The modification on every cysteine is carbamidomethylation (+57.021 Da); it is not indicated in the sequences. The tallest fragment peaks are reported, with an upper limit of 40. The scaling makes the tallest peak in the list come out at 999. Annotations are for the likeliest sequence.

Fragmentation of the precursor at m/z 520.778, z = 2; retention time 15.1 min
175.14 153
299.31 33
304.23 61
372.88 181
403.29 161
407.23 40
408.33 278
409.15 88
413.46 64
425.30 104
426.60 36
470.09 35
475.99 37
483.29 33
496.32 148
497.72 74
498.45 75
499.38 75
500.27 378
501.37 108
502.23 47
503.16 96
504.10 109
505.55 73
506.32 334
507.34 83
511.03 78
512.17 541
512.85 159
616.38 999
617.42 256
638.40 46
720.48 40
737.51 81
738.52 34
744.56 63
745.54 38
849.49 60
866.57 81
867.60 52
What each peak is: 175.14: y1, 304.23: y2, 372.88: y6^2+, 403.29: y3, 407.23: b4-H2O, 408.33: y7^2+ or b4-NH3, 425.30: b4, 496.32: a5, 499.38: y4-H2O, 500.27: y4-NH3, 501.37: y4-NH3 isotope, 506.32: b5-H2O, 512.17: precursor-H2O^2+, 616.38: y5, 617.42: y5 isotope, 638.40: b6, 720.48: b7-NH3, 737.51: b7, 738.52: b7 isotope, 744.56: y6, 745.54: y6 isotope, 849.49: b8-NH3, 866.57: b8, 867.60: b8 isotope
Leading candidate: [Gln->pyro-Glu]-QNAKVNVER
Match confidence: 0.99
Molecular formula: C43H73N15O15; Calculated monoisotopic mass: 1039.5411 Da; Cleavages seen: 5 of 8; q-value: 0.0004; Source protein: Adenylosuccinate lyase (purB, Q99SX9); Position in protein: 50-58; Observed mass: 1039.541 Da

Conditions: The origin of the sample is Staphylococcus aureus. Sample conditions: genotype: srtA deletion; treatment: albumin bait; extract: albumin pull-down. Digestion protease: trypsin. Precursors were fragmented using CID; instrument: LTQ Orbitrap Elite. Fragment tolerance: 0.5 m/z.